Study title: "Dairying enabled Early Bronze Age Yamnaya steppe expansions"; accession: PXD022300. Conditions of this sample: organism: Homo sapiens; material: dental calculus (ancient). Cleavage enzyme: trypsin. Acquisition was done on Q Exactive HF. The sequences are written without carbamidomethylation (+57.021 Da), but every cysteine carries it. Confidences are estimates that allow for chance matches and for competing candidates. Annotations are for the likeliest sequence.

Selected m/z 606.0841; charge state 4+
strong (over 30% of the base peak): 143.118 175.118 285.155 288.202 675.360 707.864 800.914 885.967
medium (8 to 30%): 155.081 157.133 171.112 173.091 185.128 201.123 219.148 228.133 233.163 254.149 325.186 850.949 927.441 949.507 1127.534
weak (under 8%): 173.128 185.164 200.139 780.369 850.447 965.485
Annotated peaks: y1 +R = 175.118, y2 +L = 288.202, y12^2 = 707.864, y14^2 +SV = 800.914, y15^2 +V = 850.447, y16^2 +A = 885.967, y19^3 +PGV = 675.360, b2 +GL = 171.112, b3 +N = 285.155, a2 = 143.118, int(PG) = 155.081, int(AL-CO) = 157.133, int(LS-CO) = 173.128, int(AL) = 185.128, int(LN-CO) = 200.139, int(LS) = 201.123, int(LN) = 228.133, int(PGV) = 254.149, int(NLP) = 325.186
Peptide call: GLNLPGVAVSVPALSEKDRDDLR - 90%
PTMs: none; Precursor mass error: +2.0 ppm; Share of listed intensity explained: 83%; Backbone bonds with an ion: 9 of 22; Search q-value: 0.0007; Observed mass: 2420.307 Da; Order not shown by the fragments: G1-L2, P5-V7, S10-V11, P12-D21